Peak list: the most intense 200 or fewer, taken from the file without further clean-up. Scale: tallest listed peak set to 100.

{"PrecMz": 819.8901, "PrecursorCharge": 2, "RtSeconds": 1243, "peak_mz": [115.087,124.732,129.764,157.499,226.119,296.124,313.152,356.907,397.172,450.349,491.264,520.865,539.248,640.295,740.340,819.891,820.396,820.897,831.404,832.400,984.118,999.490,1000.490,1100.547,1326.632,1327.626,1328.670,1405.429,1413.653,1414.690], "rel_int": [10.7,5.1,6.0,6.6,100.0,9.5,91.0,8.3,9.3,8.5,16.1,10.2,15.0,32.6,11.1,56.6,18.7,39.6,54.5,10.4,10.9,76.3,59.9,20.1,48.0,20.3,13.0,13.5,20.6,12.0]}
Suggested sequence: PQSPETPAPQN[Deamidated]QTSR
Estimated confidence: more likely than not, 70%
Next best: PQSPETPAPQ[Deamidated]NQTSR, less likely, 15%
Source protein: Protein Z-dependent protease inhibitor (SERPINA10, Q9UK55) | Precursor neutral mass: 1637.766 Da
Peak identities for the first candidate:
y4	491.264
y7	831.404
y9	999.490
y10	1100.547
y12	1326.632
y13	1413.653
b2	226.119
b3	313.152
b5	539.248
b6	640.295
b3-NH3	296.124
parent 2+	819.891
parent 2+ 13C	820.396
y7 13C	832.400
y9 13C	1000.490
y12 13C	1327.626

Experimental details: This sample is of Homo sapiens origin. The spectra were recorded with HCD fragmentation.